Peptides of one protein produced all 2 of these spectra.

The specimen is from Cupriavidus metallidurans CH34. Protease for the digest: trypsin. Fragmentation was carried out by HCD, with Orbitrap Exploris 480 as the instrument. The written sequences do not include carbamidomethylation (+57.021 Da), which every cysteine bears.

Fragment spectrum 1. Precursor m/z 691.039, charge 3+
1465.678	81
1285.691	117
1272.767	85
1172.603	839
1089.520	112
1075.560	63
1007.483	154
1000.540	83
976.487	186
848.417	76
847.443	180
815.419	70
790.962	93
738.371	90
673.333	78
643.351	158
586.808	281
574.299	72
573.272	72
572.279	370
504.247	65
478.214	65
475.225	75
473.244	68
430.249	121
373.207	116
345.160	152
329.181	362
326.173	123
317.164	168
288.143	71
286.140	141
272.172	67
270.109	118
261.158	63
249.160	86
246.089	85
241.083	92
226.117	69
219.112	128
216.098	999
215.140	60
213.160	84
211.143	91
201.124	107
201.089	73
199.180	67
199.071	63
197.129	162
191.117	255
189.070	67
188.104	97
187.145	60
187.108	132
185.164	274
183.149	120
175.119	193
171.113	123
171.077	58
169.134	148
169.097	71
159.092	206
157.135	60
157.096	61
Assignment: TNLIGMGVLPVEFKPGENR (0.99)
Explained peaks: 157.096 [int(GV)], 169.134 [int(PV-CO)], 171.113 [int(IG)], 175.119 [y1], 183.149 [int(LP-CO)], 185.164 [int(VL-CO)], 188.104 [a2], 189.070 [int(GM)], 197.129 [int(PV)], 199.071 [b2-NH3], 201.089 [y3-NH3^2], 211.143 [int(LP)], 213.160 [int(VL)], 216.098 [b2], 246.089 [int(GMG)], 326.173 [int(PVE)], 329.181 [b3], 345.160 [int(GMGV)], 475.225 [y4], 572.279 [y5], 586.808 [y10^2], 643.351 [y11^2], 815.419 [y15^2], 847.443 [y7], 976.487 [y8], 1075.560 [y9], 1172.603 [y10], 1285.691 [y11]

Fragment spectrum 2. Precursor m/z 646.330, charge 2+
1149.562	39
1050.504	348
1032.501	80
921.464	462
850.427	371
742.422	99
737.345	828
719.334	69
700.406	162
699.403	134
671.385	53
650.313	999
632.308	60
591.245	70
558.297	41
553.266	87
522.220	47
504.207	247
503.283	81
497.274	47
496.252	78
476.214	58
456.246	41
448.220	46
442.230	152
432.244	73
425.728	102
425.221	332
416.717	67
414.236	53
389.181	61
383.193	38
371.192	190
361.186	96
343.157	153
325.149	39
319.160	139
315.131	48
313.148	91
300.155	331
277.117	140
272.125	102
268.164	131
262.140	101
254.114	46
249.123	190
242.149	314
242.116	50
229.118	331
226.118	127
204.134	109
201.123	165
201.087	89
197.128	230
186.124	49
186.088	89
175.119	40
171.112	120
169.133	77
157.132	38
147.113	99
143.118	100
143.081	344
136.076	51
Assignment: AAVEAISPGAYDK (0.99)
Explained peaks: 136.076 [imm(Y)], 143.081 [b2], 143.118 [int(AV-CO)], 147.113 [y1], 171.112 [int(AV)], 201.087 [int(EA)], 201.123 [int(IS)], 226.118 [int(PGA)], 229.118 [int(VE)], 242.149 [b3], 262.140 [y2], 300.155 [int(AVE)], 313.148 [int(SPGA)], 371.192 [b4], 389.181 [int(PGAY)], 414.236 [a5], 416.717 [y8-H2O^2], 442.230 [b5], 504.207 [int(PGAYD)], 553.266 [y5], 632.308 [y6-H2O], 650.313 [y6], 719.334 [y7-H2O], 737.345 [y7], 850.427 [y8], 921.464 [y9], 1032.501 [y10-H2O], 1050.504 [y10]

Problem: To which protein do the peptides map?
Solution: aconitate hydratase (acnA1, Q1LN08).

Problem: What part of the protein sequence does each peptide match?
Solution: AAVEAISPGAYDK (21-33), TNLIGMGVLPVEFKPGENR (774-792).

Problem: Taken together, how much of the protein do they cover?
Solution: The protein has 865 residues and they cover 32 of them (4%).